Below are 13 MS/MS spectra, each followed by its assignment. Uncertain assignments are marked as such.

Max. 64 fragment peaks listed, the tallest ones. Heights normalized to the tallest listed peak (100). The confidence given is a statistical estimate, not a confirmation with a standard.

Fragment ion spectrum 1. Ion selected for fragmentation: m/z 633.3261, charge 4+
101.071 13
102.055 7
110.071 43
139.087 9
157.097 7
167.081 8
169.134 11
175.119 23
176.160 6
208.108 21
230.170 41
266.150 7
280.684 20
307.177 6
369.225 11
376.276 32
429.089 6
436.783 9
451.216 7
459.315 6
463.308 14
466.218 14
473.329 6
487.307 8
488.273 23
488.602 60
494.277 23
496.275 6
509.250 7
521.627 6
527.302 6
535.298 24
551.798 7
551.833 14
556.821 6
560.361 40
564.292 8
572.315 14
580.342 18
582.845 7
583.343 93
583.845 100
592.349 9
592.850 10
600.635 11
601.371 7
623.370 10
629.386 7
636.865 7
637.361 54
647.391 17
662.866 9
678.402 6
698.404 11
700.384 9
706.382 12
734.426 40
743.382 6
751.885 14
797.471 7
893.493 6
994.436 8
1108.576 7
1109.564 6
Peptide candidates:
* [+229.1629]-K[+229.1629]DAVTEGNC[+57.0215]S[+79.9663]PVSSPSK[+229.1629] 99%
Theoretical neutral mass: 2529.2755 Da; Mass error: -0.1 ppm
Matched peaks:
- E immonium, 102.055
- whole tag, 230.170
- y(3)++, 280.684
- y(1), 376.276
- b(4)++, 436.783
- y(2), 463.308
- b(5)++, 487.307
- b(6)++, 551.833
- y(3), 560.361
- b(7)++, 580.342
- y(4)-H2O, 629.386
- b(8)++, 637.361
- y(4), 647.391
- y(5), 734.426
- b(10)-H3PO4++, 751.885

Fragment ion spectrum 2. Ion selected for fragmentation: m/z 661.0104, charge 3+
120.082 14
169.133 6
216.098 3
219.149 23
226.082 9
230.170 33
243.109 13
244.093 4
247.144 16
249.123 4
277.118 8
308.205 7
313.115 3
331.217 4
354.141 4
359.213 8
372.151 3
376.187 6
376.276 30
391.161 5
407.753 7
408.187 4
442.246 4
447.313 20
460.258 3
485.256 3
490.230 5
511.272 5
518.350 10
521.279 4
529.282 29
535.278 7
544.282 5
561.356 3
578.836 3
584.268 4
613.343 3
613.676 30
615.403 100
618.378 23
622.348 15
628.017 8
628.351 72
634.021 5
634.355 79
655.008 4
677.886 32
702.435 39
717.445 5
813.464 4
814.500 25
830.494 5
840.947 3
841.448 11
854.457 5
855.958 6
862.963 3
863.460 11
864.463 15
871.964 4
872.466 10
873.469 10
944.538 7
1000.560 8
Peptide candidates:
* [+229.1629]-ETS[+79.9663]PTRGEPVGGQK[+229.1629] 98%
Theoretical neutral mass: 1980.0083 Da; Mass error: +0.5 ppm
Matched peaks:
- whole tag, 230.170
- int. GGQ, 243.109
- a(1), 331.217
- b(1), 359.213
- y(1), 376.276
- y(6)++, 407.753
- b(2)-H2O, 442.246
- b(2), 460.258
- b(3)-H3PO4, 529.282
- b(8)-H3PO4++, 535.278
- y(3), 561.356
- y(9)++, 578.836
- b(8)++, 584.268
- y(4), 618.378
- precursor-H3PO4+++, 628.351
- precursor-H2O+++, 655.008
- y(11)++, 677.886
- y(5), 717.445
- y(6), 814.500
- y(8), 1000.560

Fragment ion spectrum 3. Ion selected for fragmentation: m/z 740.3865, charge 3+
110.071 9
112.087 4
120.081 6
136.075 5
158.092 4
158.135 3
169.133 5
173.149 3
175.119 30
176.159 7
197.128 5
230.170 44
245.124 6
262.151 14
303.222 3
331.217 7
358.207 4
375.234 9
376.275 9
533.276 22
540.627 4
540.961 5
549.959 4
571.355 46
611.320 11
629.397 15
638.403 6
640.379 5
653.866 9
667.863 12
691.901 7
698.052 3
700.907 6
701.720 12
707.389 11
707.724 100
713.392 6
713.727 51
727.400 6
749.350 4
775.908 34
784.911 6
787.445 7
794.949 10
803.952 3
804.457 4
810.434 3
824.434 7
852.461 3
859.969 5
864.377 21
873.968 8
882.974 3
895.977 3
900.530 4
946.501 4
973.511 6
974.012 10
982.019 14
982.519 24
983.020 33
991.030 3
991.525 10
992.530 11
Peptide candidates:
* [+229.1629]-TSDSEDK[+229.1629]LFS[+79.9663]PVISR 99%
Theoretical neutral mass: 2218.1288 Da; Mass error: +4.0 ppm
Matched peaks:
- R-NH3 immonium, 112.087
- F immonium, 120.081
- y(1)-NH3, 158.092
- int. PV-CO, 169.133
- y(1), 175.119
- int. PV, 197.128
- whole tag, 230.170
- y(2)-NH3, 245.124
- y(2), 262.151
- a(1), 303.222
- b(1), 331.217
- y(3)-NH3, 358.207
- y(3), 375.234
- b(3), 533.276
- y(5), 571.355
- b(7)++, 611.320
- y(9)-H3PO4++, 629.397
- y(6)-H3PO4, 640.379
- b(8)++, 667.863
- precursor-H3PO4+++, 707.724
- b(5), 749.350
- b(10)-H3PO4++, 775.908
- y(7)-H3PO4, 787.445
- y(12)-H3PO4++, 794.949
- b(11)-H3PO4++, 824.434
- y(13)-H3PO4++, 852.461
- b(6), 864.377
- b(12)-H3PO4++, 873.968
- y(14)-H3PO4++, 895.977
- y(8)-H3PO4, 900.530

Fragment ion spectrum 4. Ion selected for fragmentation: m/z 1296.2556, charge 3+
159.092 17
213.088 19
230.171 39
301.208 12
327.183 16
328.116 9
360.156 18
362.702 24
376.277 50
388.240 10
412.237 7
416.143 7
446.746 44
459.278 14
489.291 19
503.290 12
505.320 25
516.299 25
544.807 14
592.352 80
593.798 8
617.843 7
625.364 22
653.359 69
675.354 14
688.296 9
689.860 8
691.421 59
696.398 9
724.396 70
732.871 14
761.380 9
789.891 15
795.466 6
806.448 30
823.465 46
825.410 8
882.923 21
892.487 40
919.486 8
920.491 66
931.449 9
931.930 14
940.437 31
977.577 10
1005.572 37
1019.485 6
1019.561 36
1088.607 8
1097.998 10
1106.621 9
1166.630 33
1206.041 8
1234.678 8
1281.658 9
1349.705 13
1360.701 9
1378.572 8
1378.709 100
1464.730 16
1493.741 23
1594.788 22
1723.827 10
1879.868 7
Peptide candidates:
* [+229.1629]-ASAGHAVS[+79.9663]ITQDDGGADDWETDPDFVNDVSEK[+229.1629] 99%
Theoretical neutral mass: 3885.7260 Da; Mass error: +4.9 ppm
Matched peaks:
- W immonium, 159.092
- int. DP, 213.088
- whole tag, 230.171
- b(1), 301.208
- b(5)++, 327.183
- int. DPD, 328.116
- int. PDF, 360.156
- b(6)++, 362.702
- y(1), 376.277
- b(2), 388.240
- b(7)++, 412.237
- int. QDDG, 416.143
- b(8)-H3PO4++, 446.746
- b(3), 459.278
- b(9)-H3PO4++, 503.290
- y(2), 505.320
- b(4), 516.299
- y(3), 592.352
- b(10)-H2O++, 593.798
- b(11)-H3PO4++, 617.843
- a(5), 625.364
- b(5), 653.359
- b(12)-H3PO4++, 675.354
- int. PDFVND, 688.296
- y(10)++, 689.860
- y(4), 691.421
- a(6), 696.398
- b(6), 724.396
- b(13)-H3PO4++, 732.871
- b(14)-H3PO4++, 761.380
- b(15)-H3PO4++, 789.891
- a(7), 795.466
- y(5), 806.448
- b(7), 823.465
- b(16)-H3PO4++, 825.410
- b(17)-H3PO4++, 882.923
- b(8)-H3PO4, 892.487
- y(6), 920.491
- b(18)-H3PO4++, 940.437
- b(9)-H3PO4, 1005.572
- y(7), 1019.561
- b(20)-H3PO4++, 1097.998
- b(10)-H3PO4, 1106.621
- y(8), 1166.630
- b(22)-H3PO4++, 1206.041
- b(11)-H3PO4, 1234.678
- y(9), 1281.658
- b(12)-H3PO4, 1349.705
- y(10)-H2O, 1360.701
- y(10), 1378.709
- b(13)-H3PO4, 1464.730
- y(11), 1493.741
- y(12), 1594.788
- y(13), 1723.827
- b(18)-H3PO4, 1879.868

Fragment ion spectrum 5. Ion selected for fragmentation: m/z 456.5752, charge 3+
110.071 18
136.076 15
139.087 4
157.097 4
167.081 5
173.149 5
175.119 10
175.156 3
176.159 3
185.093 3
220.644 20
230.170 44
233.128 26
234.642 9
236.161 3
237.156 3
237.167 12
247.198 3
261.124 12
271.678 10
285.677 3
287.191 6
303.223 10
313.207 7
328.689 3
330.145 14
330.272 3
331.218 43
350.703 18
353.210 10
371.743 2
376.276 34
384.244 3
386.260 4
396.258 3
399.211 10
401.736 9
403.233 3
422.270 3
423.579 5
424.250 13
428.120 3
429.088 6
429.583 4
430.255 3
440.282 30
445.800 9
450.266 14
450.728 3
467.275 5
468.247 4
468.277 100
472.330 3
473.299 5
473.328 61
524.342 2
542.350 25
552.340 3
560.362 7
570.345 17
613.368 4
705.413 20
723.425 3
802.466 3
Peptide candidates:
* [+229.1629]-THPYS[+79.9663]PK[+229.1629] 99%
Theoretical neutral mass: 1366.7052 Da; Mass error: -1.0 ppm
Matched peaks:
- H immonium, 110.071
- Y immonium, 136.076
- whole tag, 230.170
- int. PY-CO, 233.128
- b(2)++, 234.642
- y(2)++, 237.167
- int. PY, 261.124
- y(3)-H3PO4++, 271.678
- a(1), 303.223
- b(1), 331.218
- y(4)-H3PO4++, 353.210
- y(1), 376.276
- b(5)-H3PO4++, 399.211
- y(5)-H3PO4++, 401.736
- int. PYS[+79.9663], 428.120
- a(2), 440.282
- b(2)-H2O, 450.266
- y(5)++, 450.728
- b(2), 468.277
- y(2), 473.328
- y(3)-H3PO4, 542.350
- y(4)-H3PO4, 705.413
- y(5)-H3PO4, 802.466

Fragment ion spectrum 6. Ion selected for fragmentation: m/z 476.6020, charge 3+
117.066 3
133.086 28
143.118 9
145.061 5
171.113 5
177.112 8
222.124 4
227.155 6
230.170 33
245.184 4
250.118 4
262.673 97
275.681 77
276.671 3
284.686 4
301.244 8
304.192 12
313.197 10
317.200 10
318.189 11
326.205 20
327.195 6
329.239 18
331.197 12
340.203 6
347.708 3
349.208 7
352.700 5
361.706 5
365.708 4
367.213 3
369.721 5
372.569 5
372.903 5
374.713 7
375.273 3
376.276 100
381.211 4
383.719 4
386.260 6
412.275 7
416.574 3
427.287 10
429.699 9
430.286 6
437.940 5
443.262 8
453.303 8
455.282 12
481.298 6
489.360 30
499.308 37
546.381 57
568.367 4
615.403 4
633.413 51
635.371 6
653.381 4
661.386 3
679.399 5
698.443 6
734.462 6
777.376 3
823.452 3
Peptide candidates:
* [+229.1629]-VTS[+79.9663]PTSGLK[+229.1629] 98%
Theoretical neutral mass: 1426.7838 Da; Mass error: +0.2 ppm
Matched peaks:
- whole tag, 230.170
- y(2)++, 245.184
- a(1), 301.244
- b(1), 329.239
- y(1), 376.276
- b(2)-H2O, 412.275
- b(2), 430.286
- y(2), 489.360
- b(3)-H3PO4, 499.308
- y(3), 546.381
- y(4)-H2O, 615.403
- y(4), 633.413
- y(5), 734.462
- b(5)-H2O, 777.376

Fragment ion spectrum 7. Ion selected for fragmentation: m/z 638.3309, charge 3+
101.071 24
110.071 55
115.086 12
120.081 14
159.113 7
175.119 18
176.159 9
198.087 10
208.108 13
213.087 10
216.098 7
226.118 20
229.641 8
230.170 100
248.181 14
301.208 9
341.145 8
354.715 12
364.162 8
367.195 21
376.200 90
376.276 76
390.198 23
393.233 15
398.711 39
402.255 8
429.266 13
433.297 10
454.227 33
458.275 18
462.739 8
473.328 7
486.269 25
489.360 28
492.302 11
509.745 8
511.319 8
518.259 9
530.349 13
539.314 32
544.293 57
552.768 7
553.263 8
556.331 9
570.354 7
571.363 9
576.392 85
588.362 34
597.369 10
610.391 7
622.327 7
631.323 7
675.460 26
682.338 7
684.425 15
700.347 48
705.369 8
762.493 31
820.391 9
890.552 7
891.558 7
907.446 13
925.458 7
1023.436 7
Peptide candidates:
* [+229.1629]-AQDSS[+79.9663]PQQSVSLK[+229.1629] 98%
Theoretical neutral mass: 1911.9709 Da; Mass error: +0.0 ppm
Matched peaks:
- Q immonium, 101.071
- whole tag, 230.170
- b(1), 301.208
- y(1), 376.276
- b(2), 429.266
- y(2), 489.360
- b(3), 544.293
- y(3), 576.392
- b(4), 631.323
- y(4), 675.460
- b(5)-H3PO4, 700.347
- y(5), 762.493
- y(6), 890.552
- y(6) 13C, 891.558
- b(7)-H3PO4, 925.458
- b(7), 1023.436

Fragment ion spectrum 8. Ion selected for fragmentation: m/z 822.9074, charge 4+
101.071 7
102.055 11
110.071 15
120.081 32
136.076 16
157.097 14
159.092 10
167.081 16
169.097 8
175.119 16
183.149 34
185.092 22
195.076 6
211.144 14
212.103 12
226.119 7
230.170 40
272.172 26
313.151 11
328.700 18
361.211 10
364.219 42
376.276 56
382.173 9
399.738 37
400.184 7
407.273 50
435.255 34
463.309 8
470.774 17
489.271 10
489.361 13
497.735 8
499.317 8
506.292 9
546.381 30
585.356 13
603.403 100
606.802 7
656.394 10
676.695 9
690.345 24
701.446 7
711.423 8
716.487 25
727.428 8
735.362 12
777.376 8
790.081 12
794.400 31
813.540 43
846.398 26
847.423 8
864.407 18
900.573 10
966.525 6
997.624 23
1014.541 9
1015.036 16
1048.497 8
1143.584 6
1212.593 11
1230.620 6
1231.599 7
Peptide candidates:
* [+229.1629]-MQSNSSPSIS[+79.9663]PNTSFASDGSPSPLGGLK[+229.1629] 50%
* [+229.1629]-MQSNSSPSISPNTSFASDGS[+79.9663]PSPLGGLK[+229.1629] 20%
* [+229.1629]-MQSNSSPSISPNTS[+79.9663]FASDGSPSPLGGLK[+229.1629] 10%
* [+229.1629]-MQSNSSPSISPNTSFAS[+79.9663]DGSPSPLGGLK[+229.1629] 10%
The doubt is over which residue is modified.
Matched peaks (best match):
- Q immonium, 101.071
- F immonium, 120.081
- int. SP-CO, 157.097
- int. SP-H2O, 167.081
- int. PL-CO, 183.149
- int. SP, 185.092
- int. PL, 211.144
- int. PN, 212.103
- whole tag, 230.170
- int. PNT, 313.151
- b(1), 361.211
- y(1), 376.276
- int. PNTS, 400.184
- y(6)++, 407.273
- b(2), 489.271
- y(2), 489.361
- y(8)++, 499.317
- y(3), 546.381
- y(4), 603.403
- b(4), 690.345
- y(5), 716.487
- b(5), 777.376
- y(6), 813.540
- b(6)-H2O, 846.398
- b(6), 864.407
- y(7), 900.573
- y(8), 997.624
- b(8), 1048.497

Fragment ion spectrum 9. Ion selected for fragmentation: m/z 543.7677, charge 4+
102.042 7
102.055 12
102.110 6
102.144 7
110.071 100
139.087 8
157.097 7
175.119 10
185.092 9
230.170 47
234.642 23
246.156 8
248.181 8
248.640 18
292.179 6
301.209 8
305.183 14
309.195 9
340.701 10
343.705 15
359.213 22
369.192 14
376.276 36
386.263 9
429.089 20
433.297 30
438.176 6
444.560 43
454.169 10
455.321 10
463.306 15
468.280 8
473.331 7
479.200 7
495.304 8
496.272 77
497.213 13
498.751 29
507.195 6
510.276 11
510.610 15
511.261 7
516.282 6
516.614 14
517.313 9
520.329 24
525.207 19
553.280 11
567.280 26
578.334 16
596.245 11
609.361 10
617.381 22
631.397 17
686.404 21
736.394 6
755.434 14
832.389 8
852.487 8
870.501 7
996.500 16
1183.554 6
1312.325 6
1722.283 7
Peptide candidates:
* [+229.1629]-EHLASGGDHAPSS[+79.9663]PSGK[+229.1629] 95%
Theoretical neutral mass: 2171.0414 Da; Mass error: +0.1 ppm
Matched peaks:
- E immonium, 102.055
- H immonium, 110.071
- int. PS-CO, 157.097
- int. PS, 185.092
- whole tag, 230.170
- b(2)++, 248.640
- b(3)++, 305.183
- y(4)++, 309.195
- b(4)++, 340.701
- y(5)-H3PO4++, 343.705
- b(1), 359.213
- y(1), 376.276
- y(2), 433.297
- a(2), 468.280
- b(2), 496.272
- b(8)++, 498.751
- y(3), 520.329
- b(9)++, 567.280
- b(3), 609.361
- y(4), 617.381
- y(5)-H3PO4, 686.404
- b(8), 996.500

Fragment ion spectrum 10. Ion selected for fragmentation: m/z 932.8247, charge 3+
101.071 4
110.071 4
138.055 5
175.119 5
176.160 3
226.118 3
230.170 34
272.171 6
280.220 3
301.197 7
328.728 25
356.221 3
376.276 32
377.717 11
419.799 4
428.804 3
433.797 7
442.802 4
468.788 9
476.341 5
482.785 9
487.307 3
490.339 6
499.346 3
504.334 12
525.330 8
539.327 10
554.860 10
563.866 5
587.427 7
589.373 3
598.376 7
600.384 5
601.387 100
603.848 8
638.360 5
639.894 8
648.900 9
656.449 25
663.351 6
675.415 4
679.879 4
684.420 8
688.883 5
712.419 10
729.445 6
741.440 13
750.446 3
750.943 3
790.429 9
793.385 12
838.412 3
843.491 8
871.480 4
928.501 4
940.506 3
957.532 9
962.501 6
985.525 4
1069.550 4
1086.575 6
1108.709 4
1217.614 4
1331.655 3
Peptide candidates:
* [+229.1629]-K[+229.1629]S[+79.9663]PLIESTANMENNQPQK[+229.1629] 99%
Theoretical neutral mass: 2795.4497 Da; Mass error: +0.9 ppm
Matched peaks:
- Q immonium, 101.071
- int. QP, 226.118
- whole tag, 230.170
- y(3)++, 301.197
- b(2)-H3PO4++, 328.728
- y(1), 376.276
- b(2)++, 377.717
- b(4)-H3PO4++, 433.797
- b(4)++, 482.785
- y(2)-NH3, 487.307
- b(5)-H3PO4++, 490.339
- y(2), 504.334
- b(5)++, 539.327
- b(6)-H3PO4++, 554.860
- b(1), 587.427
- b(7)-H3PO4++, 598.376
- y(3), 601.387
- b(6)++, 603.848
- b(7)-H2O++, 638.360
- b(8)-H3PO4++, 648.900
- b(2)-H3PO4, 656.449
- b(9)-H3PO4++, 684.420
- b(8)-H2O++, 688.883
- y(4)-NH3, 712.419
- y(4), 729.445
- b(10)-H3PO4++, 741.440
- b(10)++, 790.429
- y(5), 843.491
- b(12)-H3PO4++, 871.480
- b(13)-H3PO4++, 928.501
- y(6)-NH3, 940.506
- y(6), 957.532
- b(14)-H3PO4++, 985.525
- y(7)-NH3, 1069.550
- y(7), 1086.575
- b(6)-H3PO4, 1108.709
- y(8), 1217.614
- y(9), 1331.655

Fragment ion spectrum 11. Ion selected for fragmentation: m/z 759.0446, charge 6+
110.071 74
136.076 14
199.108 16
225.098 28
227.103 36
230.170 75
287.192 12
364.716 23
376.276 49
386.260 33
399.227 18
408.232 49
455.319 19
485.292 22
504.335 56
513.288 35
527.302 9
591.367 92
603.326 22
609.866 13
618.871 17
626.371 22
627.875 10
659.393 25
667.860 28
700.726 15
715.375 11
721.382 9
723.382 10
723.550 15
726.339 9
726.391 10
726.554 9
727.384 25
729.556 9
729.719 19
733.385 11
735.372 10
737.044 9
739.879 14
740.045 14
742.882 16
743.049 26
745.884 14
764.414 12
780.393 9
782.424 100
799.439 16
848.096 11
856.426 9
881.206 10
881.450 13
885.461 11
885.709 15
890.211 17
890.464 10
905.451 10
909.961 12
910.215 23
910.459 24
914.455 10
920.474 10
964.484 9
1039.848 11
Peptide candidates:
* [+229.1629]-GPELSS[+79.9663]PK[+229.1629]PEYS[+79.9663]VIVEVRSDDDK[+229.1629]DEDSHSQK[+229.1629] 20%
* [+229.1629]-GPELSS[+79.9663]PK[+229.1629]PEYSVIVEVRS[+79.9663]DDDK[+229.1629]DEDSHSQK[+229.1629] 15%
* [+229.1629]-GPELSS[+79.9663]PK[+229.1629]PEYSVIVEVRSDDDK[+229.1629]DEDS[+79.9663]HSQK[+229.1629] 15%
* [+229.1629]-GPELS[+79.9663]SPK[+229.1629]PEYS[+79.9663]VIVEVRSDDDK[+229.1629]DEDSHSQK[+229.1629] 10%
* something else 40%
The doubt is over which residue is modified.
Matched peaks (best match):
- H immonium, 110.071
- Y immonium, 136.076
- int. PE-CO, 199.108
- int. SH, 225.098
- int. PE, 227.103
- whole tag, 230.170
- b(1), 287.192
- y(4)++, 364.716
- y(1), 376.276
- y(5)-H2O++, 399.227
- y(5)++, 408.232
- int. PK[+229.1629], 455.319
- a(3), 485.292
- y(2), 504.335
- b(3), 513.288
- y(3), 591.367
- b(8)-H3PO4++, 618.871
- b(4), 626.371
- b(8)++, 667.860
- b(6)-H3PO4, 782.424

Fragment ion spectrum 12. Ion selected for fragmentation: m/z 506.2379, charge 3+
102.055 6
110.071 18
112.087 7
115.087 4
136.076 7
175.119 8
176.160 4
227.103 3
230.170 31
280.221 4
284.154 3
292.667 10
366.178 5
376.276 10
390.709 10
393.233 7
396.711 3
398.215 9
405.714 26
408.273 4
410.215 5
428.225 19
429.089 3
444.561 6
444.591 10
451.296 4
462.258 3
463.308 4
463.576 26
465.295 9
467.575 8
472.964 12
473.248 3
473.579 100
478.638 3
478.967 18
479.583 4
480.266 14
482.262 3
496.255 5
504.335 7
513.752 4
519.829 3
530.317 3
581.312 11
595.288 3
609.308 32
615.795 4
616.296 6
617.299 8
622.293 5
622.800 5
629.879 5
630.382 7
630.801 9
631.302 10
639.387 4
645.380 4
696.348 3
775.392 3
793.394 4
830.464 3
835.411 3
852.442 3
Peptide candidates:
* [+229.1629]-YSEPERPSS[+79.9663]R 55%
* [+229.1629]-YSEPERPS[+79.9663]SR 45%
The doubt is over which residue is modified.
Matched peaks (best match):
- E immonium, 102.055
- R-NH3 immonium, 112.087
- Y immonium, 136.076
- y(1), 175.119
- int. EP, 227.103
- whole tag, 230.170
- y(5)-H3PO4++, 292.667
- b(1), 393.233
- y(7)-H3PO4++, 405.714
- y(4)-H3PO4, 428.225
- b(2)-H2O, 462.258
- precursor-H3PO4+++, 473.579
- b(2), 480.266
- b(6)++, 496.255
- y(9)-H3PO4++, 513.752
- a(3), 581.312
- b(3), 609.308
- b(5), 835.411

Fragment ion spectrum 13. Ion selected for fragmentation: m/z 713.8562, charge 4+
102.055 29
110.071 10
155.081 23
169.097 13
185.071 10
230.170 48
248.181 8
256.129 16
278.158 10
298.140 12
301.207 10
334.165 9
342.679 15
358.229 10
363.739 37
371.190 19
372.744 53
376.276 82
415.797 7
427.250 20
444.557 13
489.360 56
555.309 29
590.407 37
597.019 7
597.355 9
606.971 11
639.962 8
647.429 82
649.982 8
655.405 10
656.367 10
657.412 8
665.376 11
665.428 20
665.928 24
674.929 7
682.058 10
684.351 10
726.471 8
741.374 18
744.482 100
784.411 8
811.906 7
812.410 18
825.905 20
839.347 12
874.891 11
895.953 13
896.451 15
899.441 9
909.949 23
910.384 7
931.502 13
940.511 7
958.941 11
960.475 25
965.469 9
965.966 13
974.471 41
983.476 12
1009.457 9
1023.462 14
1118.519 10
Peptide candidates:
* [+229.1629]-HSGRVSFS[+79.9663]S[+79.9663]QISWIM[+15.9949]PGTIK[+229.1629] 30%
* [+229.1629]-HSGRVSFSS[+79.9663]QIS[+79.9663]WIM[+15.9949]PGTIK[+229.1629] 25%
* [+229.1629]-HSGRVSFS[+79.9663]SQIS[+79.9663]WIM[+15.9949]PGTIK[+229.1629] 20%
* something else 25%
The doubt is over which residue is modified.
Matched peaks (best match):
- H immonium, 110.071
- whole tag, 230.170
- int. PGT, 256.129
- y(5)-H2O++, 363.739
- y(5)++, 372.744
- y(1), 376.276
- b(6)++, 427.250
- y(2), 489.360
- y(3), 590.407
- y(4), 647.429
- y(5)-H2O, 726.471
- y(5), 744.482

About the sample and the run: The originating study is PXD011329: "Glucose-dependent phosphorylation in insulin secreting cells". Origin (species): Rattus norvegicus. The protease here was trypsin. Spectra were acquired on LTQ Orbitrap Elite.